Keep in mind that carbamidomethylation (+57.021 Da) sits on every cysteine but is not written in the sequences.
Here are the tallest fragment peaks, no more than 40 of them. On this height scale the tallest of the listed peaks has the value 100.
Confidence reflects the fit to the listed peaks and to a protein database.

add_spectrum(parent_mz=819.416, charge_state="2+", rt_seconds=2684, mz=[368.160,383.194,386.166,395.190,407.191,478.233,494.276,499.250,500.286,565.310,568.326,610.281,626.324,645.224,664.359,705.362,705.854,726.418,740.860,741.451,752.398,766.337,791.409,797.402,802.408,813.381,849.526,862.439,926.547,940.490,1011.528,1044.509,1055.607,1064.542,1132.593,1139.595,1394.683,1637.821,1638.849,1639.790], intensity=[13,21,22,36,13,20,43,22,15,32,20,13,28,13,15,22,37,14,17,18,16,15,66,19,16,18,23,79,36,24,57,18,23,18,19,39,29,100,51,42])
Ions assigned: y4 (494.276); y5 (565.310); y8 (940.490); y9 (1011.528); y10 (1139.595); b5 (386.166); b6 (499.250); b9 (813.381); b5-H2O (368.160); b7-NH3 (610.281)
Candidates:
  GEAGALQADLFATFAR: 90%
Molecular formula: C73H112N20O23
Calculated monoisotopic mass: 1636.8209 Da
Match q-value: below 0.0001
Species: Caulobacter vibrioides
Observed mass: 1636.817 Da

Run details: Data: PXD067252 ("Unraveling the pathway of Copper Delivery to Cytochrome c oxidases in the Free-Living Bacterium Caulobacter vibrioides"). Origin (species): Caulobacter vibrioides NA1000. Conditions of this sample: strain: NA1000; material: whole cells. Proteins were proteolysed with trypsin. Mass spectrometer: timsTOF Pro.